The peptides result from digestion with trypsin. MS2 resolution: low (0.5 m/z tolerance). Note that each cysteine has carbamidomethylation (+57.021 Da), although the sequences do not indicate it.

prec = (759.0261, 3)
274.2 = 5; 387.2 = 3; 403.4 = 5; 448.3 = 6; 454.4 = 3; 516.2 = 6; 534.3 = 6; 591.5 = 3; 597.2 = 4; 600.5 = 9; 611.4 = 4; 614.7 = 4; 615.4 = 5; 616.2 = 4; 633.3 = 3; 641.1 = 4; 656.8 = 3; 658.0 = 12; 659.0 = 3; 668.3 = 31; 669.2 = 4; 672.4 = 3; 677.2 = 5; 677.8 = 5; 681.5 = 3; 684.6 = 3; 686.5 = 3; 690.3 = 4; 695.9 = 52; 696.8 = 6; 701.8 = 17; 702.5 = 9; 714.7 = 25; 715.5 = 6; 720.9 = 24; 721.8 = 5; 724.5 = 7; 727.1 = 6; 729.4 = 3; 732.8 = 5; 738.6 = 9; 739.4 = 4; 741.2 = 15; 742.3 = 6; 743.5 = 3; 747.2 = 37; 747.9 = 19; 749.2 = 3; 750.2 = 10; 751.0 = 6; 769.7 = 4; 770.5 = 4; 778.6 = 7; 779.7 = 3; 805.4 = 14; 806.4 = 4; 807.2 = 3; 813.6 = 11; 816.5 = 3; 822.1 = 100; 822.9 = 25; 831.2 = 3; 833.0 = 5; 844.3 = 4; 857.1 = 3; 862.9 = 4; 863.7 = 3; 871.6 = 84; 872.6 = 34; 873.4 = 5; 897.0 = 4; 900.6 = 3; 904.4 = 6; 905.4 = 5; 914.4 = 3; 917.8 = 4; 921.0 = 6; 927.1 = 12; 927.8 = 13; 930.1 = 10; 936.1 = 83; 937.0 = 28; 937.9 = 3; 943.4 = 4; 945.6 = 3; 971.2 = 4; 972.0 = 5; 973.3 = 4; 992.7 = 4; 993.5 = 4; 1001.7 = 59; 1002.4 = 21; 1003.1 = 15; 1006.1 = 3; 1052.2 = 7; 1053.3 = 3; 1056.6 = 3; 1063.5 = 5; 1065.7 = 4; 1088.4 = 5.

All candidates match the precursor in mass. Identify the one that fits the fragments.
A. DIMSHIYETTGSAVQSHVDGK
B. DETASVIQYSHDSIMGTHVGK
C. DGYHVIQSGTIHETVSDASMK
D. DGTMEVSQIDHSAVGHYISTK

Option D: DGTMEVSQIDHSAVGHYISTK. Matched b and y ions: 2 for A, 5 for B, 5 for C and 22 for D.

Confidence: 99%
Peak identities: b(3)+ 274.2 | y(4)+ 448.3 | b(5)+ 534.3 | y(11)++ 600.5 | y(5)+ 611.4 | b(6)+ 633.3 | y(12)++ 658.0 | y(18)+++ 668.3 | y(19)+++ 701.8 | y(13)++ 714.7 | y(20)+++ 720.9 | y(7)+ 805.4 | y(7)+ 13C 806.4 | y(15)++ 822.1 | y(16)++ 871.6 | y(8)+ 904.4 | y(17)-H2O++ 927.1 | y(17)++ 936.1 | y(18)++ 1001.7